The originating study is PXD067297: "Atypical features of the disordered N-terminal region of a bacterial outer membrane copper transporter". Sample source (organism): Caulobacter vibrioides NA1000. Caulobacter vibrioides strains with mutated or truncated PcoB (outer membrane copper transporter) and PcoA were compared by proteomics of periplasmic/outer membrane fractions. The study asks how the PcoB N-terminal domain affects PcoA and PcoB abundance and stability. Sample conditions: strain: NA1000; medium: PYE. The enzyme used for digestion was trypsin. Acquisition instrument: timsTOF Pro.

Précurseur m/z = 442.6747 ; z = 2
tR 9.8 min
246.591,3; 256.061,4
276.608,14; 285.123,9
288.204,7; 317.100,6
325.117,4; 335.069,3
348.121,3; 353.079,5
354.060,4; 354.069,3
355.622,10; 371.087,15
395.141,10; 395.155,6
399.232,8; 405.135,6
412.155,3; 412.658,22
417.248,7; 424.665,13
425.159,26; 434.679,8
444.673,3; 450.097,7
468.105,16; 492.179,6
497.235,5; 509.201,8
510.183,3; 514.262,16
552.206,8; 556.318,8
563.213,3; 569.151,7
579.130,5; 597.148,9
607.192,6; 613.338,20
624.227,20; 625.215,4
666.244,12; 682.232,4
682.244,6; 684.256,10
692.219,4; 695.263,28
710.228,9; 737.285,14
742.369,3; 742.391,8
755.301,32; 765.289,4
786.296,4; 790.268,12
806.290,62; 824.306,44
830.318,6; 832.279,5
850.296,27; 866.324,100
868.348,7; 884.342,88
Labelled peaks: 288.204: y2, 354.060: b3, 399.232: y3-H2O, 417.248: y3, 450.097: b4-H2O, 468.105: b4, 514.262: y4-NH3, 569.151: a5, 579.130: b5-H2O, 597.148: b5, 666.244: y5-H2O, 682.232: a6, 684.256: y5, 692.219: b6-H2O, 710.228: b6, 737.285: y6-H2O, 755.301: y6, 884.342: p
Putative peptide: EADNEIR with a calcium ion in place of two protons (+37.947 Da); the site is not settled
Posterior probability: 90%
Protein match: Vitamin B12 receptor (CCNA_01826, A0A0H3C7I0); Location: 479-485; Taxon: Caulobacter vibrioides; Precursor neutral mass: 883.335 Da